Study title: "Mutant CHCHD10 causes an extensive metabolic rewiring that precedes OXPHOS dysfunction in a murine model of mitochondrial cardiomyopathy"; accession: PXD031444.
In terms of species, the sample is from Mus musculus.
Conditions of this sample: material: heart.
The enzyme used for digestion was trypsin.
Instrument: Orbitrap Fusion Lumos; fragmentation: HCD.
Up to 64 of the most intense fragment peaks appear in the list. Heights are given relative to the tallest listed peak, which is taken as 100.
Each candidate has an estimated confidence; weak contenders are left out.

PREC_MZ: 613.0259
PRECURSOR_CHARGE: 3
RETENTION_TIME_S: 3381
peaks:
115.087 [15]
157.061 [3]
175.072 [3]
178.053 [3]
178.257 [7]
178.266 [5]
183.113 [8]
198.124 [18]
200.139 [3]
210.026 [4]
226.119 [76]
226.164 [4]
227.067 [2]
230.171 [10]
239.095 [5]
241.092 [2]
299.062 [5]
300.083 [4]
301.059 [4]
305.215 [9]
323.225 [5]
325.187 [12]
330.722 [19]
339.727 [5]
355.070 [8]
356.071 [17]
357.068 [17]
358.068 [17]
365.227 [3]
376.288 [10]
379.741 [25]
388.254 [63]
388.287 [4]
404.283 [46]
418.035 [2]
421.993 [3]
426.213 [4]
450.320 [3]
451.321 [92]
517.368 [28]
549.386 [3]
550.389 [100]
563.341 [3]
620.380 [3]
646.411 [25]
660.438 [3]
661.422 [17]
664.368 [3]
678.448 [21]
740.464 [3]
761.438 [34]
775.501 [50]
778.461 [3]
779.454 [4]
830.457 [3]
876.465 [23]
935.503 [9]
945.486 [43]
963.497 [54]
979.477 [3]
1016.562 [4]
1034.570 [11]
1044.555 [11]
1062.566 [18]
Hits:
1. [TMTpro]-VLEDN[Deamidated]SVPQVK[TMTpro] [99%]
Molecular formula: C69[13C]14H139N15[15N]4O26
Precursor error: +3.7 ppm
Share of listed intensity explained: 79%
Bonds covered: 10 of 10
From protein: Pyruvate dehydrogenase E1 component subunit beta, mitochondrial (Pdhb, Q9D051)
Position in protein: 337-347
Species: Mus musculus
Precursor neutral mass: 1836.056 Da
Matched peaks:
- y1, 451.321
- y1++, 226.164
- y2, 550.389
- y3, 678.448
- y3++, 339.727
- y4, 775.501
- y4++, 388.254
- b1, 404.283
- b2, 517.368
- b3, 646.411
- b4, 761.438
- b5, 876.465
- b6, 963.497
- b7, 1062.566
- y3-H2O, 660.438
- y3-NH3, 661.422
- y4-NH3++, 379.741
- b6-H2O, 945.486
- b7-H2O, 1044.555
- a1, 376.288
- a6, 935.503
- a7, 1034.570
- internal PQ-CO, 198.124
- internal PQ, 226.119
- internal VPQ, 325.187
- intact tag, 305.215